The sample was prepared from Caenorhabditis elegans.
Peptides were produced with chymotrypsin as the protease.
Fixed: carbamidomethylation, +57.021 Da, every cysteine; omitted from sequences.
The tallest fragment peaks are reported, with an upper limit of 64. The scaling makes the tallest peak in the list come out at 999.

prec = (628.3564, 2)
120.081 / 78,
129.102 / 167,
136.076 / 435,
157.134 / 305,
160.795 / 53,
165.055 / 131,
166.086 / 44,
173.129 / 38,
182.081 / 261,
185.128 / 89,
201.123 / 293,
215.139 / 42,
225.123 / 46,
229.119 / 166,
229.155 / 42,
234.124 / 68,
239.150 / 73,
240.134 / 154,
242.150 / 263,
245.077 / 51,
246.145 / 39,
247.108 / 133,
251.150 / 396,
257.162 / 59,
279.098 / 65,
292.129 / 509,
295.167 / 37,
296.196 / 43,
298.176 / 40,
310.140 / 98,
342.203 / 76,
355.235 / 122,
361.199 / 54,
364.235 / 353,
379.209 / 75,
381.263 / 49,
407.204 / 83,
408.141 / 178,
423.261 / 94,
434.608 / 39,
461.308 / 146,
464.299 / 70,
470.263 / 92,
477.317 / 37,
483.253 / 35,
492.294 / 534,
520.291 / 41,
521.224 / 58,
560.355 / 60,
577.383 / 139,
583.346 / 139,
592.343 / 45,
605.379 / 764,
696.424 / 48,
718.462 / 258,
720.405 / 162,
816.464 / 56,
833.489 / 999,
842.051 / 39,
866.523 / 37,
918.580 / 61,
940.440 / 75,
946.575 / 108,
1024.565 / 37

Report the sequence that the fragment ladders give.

The precursor ion at m/z 628.3564 carries charge 2+, so its neutral mass is 1254.698 Da.

Stepping through the b ions from the N-terminus, beginning from a proton (1.007):
b2 251.150: +250.143 = a gap that fits H + L/I (order open)
b3 364.235: +113.085 = L/I
b4 492.294: +128.059 = Q
b5 605.379: +113.085 = L/I
b6 718.462: +113.083 = L/I
b7 833.489: +115.027 = D
b8 946.575: +113.086 = L/I
MH+ - H2O - last b ion: 291.12 = a gap that fits Q + Y (order open)

Result: {250.143}LQLLDL{291.12}, incomplete where a mass is shown. Leu and Ile weigh the same, so both are written L.

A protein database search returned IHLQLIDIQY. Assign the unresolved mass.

250.143 = IH (calculated 250.143)
291.12 = QY (calculated 291.122)
Whole peptide: calculated 1254.697 Da, measured 1254.698.

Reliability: very strong, 99%
Annotated peaks: 136.076 (immonium Y) | 182.081 (y1) | 201.123 (internal ID-CO) | 229.119 (internal ID) | 242.150 (internal LQ) | 251.150 (b2) | 292.129 (y2-H2O) | 310.140 (y2) | 342.203 (internal LID) | 355.235 (internal LQL) | 364.235 (b3) | 379.209 (internal HLQ) | 464.299 (a4) | 470.263 (internal QLID) | 492.294 (b4) | 521.224 (y4-NH3) | 577.383 (a5) | 605.379 (b5) | 718.462 (b6) | 816.464 (b7-NH3) | 833.489 (b7) | 918.580 (a8) | 946.575 (b8)